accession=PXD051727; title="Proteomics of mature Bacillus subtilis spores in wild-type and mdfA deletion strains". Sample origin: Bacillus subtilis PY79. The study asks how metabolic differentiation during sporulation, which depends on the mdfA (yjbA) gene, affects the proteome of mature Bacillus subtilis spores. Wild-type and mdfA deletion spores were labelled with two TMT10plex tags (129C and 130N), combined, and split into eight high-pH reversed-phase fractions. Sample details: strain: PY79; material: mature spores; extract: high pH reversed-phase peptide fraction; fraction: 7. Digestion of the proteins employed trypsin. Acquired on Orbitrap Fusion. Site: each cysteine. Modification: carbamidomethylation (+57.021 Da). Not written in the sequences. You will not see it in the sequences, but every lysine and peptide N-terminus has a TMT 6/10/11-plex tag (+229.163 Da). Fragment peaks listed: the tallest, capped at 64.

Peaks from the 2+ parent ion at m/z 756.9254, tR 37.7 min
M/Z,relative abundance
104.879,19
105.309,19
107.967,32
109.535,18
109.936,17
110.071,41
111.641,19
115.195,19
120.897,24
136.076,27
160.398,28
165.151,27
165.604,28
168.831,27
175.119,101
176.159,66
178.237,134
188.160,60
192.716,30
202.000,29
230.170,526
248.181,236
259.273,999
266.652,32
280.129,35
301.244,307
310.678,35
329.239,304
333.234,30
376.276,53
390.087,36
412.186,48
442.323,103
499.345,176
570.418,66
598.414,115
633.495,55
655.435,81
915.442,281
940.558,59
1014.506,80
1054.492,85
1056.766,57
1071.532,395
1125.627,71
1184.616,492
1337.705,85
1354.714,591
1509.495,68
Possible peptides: {"VIGVGGGGNNAVNR": "confident"}
Modified residues: only the fixed ones | Calculated mass: 1511.8371 Da | Precursor mass error: -0.6 ppm | Intensity explained: 49% | Backbone bonds with an ion: 7 of 13 | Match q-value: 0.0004 | Source protein: Cell division protein FtsZ (ftsZ, P17865) | Protein's organism: Bacillus subtilis | Residues whose order the peaks leave open: G6-A11, V12-N13
Identified fragments: 175.12 y1 | 915.44 y10 | 1014.51 y11 | 1071.53 y12 | 1184.62 y13 | 329.24 b1 | 442.32 b2 | 499.35 b3 | 598.41 b4 | 655.44 b5 | 1125.63 b11 | 301.24 a1 | 570.42 a4 | 230.17 tag ion